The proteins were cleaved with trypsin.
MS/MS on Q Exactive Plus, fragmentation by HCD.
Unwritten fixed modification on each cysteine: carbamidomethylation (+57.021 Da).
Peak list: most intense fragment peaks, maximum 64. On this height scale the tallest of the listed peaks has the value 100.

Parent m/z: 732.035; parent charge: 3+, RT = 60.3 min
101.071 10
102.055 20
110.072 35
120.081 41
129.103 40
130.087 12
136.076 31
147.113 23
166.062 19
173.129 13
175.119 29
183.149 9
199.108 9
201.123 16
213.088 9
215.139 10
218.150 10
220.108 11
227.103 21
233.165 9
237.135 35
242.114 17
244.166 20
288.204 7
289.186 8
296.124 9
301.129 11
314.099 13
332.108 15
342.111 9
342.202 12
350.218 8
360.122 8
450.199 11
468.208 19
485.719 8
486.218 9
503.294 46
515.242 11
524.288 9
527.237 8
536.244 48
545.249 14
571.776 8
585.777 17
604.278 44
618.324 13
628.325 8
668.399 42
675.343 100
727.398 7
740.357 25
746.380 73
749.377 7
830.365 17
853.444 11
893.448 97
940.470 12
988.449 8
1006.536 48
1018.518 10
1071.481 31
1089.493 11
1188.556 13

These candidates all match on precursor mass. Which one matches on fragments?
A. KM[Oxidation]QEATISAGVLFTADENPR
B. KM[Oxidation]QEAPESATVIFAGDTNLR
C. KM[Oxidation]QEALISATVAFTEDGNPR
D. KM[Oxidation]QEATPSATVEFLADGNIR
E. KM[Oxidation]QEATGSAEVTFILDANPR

Best fit: B

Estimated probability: 99%
Peaks accounted for:
175.119,y1
288.204,y2
503.294,y4
618.324,y5
675.343,y6
746.380,y7
893.448,y8
1006.536,y9
604.278,b5
830.365,b7
988.449,b9
1089.493,b10
545.249,b10^2
1188.556,b11
450.199,b8-H2O^2
485.719,b9-H2O^2
1071.481,b10-H2O
536.244,b10-H2O^2
585.777,b11-H2O^2
173.129,int TV-CO
199.108,int PE-CO
201.123,int TV
227.103,int PE
486.218,int PESAT
101.071,Q immonium
102.055,E immonium
120.081,F immonium